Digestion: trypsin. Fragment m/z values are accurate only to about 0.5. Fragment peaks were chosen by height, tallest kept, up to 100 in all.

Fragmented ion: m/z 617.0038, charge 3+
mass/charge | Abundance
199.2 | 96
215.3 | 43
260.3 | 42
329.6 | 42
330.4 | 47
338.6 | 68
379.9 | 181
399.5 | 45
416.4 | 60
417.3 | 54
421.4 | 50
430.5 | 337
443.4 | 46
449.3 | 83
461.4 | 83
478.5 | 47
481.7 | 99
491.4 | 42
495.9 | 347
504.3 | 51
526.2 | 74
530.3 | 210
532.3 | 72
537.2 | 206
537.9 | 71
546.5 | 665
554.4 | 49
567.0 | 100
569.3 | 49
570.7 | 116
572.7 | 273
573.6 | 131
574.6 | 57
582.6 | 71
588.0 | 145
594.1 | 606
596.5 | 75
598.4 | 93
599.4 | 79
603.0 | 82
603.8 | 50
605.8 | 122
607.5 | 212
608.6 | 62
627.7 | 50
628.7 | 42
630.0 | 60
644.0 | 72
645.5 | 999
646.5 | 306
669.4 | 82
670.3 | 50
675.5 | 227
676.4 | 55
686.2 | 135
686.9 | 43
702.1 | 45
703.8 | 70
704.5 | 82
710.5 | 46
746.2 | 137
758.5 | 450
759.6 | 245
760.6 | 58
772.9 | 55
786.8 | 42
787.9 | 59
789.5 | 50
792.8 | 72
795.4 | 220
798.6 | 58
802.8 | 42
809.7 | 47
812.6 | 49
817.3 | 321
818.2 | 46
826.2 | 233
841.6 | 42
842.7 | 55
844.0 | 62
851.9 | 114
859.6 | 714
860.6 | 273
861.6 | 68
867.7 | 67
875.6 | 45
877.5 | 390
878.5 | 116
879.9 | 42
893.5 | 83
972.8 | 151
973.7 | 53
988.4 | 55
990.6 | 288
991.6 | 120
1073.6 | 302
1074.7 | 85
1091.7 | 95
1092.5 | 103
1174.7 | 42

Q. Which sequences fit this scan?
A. VVDFTLSDITIDNGVIK
Confidence: 0.99

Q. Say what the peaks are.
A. {"260.3": "y2+", "416.4": "y4+", "530.3": "y5+", "645.5": "y6+", "758.5": "y7+", "379.9": "y7++", "859.6": "y8+", "430.5": "y8++", "972.8": "y9+", "1174.7": "y11+", "588.0": "y11++", "826.2": "y15++", "875.6": "y16++", "199.2": "b2+", "461.4": "b4+", "675.5": "b6+", "877.5": "b8+", "990.6": "b9+", "495.9": "b9++", "1091.7": "b10+", "546.5": "b10++", "603.0": "b11++", "746.2": "b14++", "795.4": "b15++", "851.9": "b16++", "841.6": "y8-H2O+", "686.2": "y13-H2O++", "817.3": "y15-H2O++", "443.4": "b4-H2O+", "1073.6": "b10-H2O+", "594.1": "b11-H2O++", "646.5": "y6+ iso1", "676.4": "b6+ iso1", "759.6": "y7+ iso1", "860.6": "y8+ iso1", "878.5": "b8+ iso1", "973.7": "y9+ iso1", "991.6": "b9+ iso1", "1074.7": "b10-H2O+ iso1"}

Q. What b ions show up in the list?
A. b2, b4, b6, b8, b9, b10, b11, b14, b15 and b16.

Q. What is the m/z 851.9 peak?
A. The signal at m/z 851.9 corresponds to b16++, namely the first 16 residues (VVDFTLSDITIDNGVI), charge 2+.

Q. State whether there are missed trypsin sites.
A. It has none.